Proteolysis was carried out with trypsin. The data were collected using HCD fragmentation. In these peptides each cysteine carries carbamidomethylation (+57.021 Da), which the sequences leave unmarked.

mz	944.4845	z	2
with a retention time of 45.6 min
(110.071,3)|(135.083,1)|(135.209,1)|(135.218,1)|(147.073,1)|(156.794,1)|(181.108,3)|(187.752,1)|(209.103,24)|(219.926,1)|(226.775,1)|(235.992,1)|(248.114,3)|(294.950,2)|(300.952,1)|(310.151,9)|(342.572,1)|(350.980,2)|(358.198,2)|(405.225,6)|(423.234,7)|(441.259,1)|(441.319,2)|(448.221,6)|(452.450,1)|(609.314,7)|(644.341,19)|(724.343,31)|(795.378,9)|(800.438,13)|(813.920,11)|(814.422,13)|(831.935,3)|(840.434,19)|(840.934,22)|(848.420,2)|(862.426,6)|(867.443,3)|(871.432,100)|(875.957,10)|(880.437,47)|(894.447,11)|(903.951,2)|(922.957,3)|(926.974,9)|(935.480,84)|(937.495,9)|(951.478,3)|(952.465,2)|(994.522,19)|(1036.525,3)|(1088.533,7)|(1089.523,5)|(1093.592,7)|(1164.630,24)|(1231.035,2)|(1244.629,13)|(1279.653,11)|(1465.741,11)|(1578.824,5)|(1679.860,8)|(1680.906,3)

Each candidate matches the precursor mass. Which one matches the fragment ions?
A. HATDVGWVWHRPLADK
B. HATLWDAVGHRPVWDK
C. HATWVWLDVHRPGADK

Result: B, HATLWDAVGHRPVWDK. For the b and y ions, the match counts are 8 for A, 25 for B and 10 for C.

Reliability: almost certain
Fragment annotation: [(110.071, "immonium H"), (181.108, "a2"), (209.103, "b2"), (310.151, "b3"), (405.225, "b4-18"), (423.234, "b4"), (448.221, "y3"), (609.314, "b5"), (644.341, "y5"), (724.343, "b6"), (795.378, "b7"), (800.438, "y6"), (813.920, "b14^2+"), (814.422, "b14^2+ M+1"), (840.434, "y14^2+"), (840.934, "y14^2+ M+1"), (862.426, "b15-18^2+"), (867.443, "y15-17^2+"), (871.432, "b15^2+"), (875.957, "y15^2+"), (894.447, "b8"), (935.480, "prec-18^2+"), (937.495, "y7"), (951.478, "b9"), (994.522, "y8"), (1088.533, "b10"), (1093.592, "y9"), (1164.630, "y10"), (1244.629, "b11"), (1279.653, "y11"), (1465.741, "y12"), (1578.824, "y13"), (1679.860, "y14")]